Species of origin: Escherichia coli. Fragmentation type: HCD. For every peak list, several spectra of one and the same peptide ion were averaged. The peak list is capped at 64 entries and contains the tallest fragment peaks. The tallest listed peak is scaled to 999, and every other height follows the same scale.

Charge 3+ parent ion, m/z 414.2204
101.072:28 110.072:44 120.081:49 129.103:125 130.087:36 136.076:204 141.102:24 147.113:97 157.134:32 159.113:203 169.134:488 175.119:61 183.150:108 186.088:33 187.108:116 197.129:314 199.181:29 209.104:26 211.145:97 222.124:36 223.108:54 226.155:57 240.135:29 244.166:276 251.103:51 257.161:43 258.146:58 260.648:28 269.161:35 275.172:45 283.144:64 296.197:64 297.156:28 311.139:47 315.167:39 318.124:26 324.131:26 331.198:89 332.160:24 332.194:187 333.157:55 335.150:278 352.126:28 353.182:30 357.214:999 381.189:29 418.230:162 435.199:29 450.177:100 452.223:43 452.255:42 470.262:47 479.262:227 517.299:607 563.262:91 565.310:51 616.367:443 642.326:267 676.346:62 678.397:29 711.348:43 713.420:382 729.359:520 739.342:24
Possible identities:
- KDHALLIDC[+57.0215]R 90%
Mods: carbamidomethylation on C9
Molecular formula: C52H89N17O16S
Calculated monoisotopic mass: 1239.6394 Da
Matched intensity: 11%
Bonds covered: 7 of 9
Protein: Galactokinase (galK, P0A6T3)
Residues: 183-192
Taxon: Escherichia coli
Identified fragments:
y1 +R: 175.119
y2 +C[+57.0215]: 335.150
y3 +D: 450.177
y4 +I: 563.262
y5 +L: 676.346
b3 +KDH: 381.189
b4 +A: 452.223
b5 +L: 565.310
b6 +L: 678.397
y2-17: 318.124
b4-17: 435.199
immonium H: 110.072